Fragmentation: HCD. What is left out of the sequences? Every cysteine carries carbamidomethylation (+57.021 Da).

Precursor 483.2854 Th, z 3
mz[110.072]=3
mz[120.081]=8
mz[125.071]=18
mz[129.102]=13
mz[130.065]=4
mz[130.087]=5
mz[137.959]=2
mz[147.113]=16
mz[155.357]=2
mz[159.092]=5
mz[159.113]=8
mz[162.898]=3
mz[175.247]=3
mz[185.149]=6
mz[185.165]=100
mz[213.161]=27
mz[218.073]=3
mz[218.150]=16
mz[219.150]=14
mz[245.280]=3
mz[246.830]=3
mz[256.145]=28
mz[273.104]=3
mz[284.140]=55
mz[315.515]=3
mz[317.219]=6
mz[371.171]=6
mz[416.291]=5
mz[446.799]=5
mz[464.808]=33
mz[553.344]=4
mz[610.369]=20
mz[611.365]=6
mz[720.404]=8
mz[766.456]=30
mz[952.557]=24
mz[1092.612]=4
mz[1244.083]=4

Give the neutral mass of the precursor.
The expression (m/z − 1.00728) × 3 evaluates to 1446.834 Da.

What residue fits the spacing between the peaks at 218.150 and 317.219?
A difference of 99.069 is observed; it matches valine (V), residue mass 99.068.

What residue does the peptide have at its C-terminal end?
Lysine, symbol K.

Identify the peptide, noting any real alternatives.
LVPWSVGVGHVVAK
Conf.: very high

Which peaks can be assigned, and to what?
| m/z | ion |
|---|---|
| 185.165 | a2 |
| 284.140 | int(PW) |
| 766.456 | y8 |
| 256.145 | int(PW-CO) |
| 213.161 | b2 |
| 952.557 | y10 |
| 610.369 | y6 |
| 218.150 | y2 |
| 147.113 | y1 |
| 129.102 | y1-H2O |
| 159.113 | y3 2+ |
| 371.171 | int(PWS) |
| 317.219 | y3 |
| 416.291 | y4 |
| 130.087 | y1-NH3 |
| 159.092 | imm(W) |
| 553.344 | y5 |
| 110.072 | imm(H) |

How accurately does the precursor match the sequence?
The theoretical m/z is 483.2855, which gives an error of -0.2 ppm.

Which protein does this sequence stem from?
Protocadherin alpha-4 (PCDHA4, Q9UN74), residues 580 to 593.

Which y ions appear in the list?
y1, y2, y3, y4, y5, y6, y8 and y10.

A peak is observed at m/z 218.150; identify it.
m/z 218.150 is assigned as y2, that is, the last 2 residues (AK), charge 1+.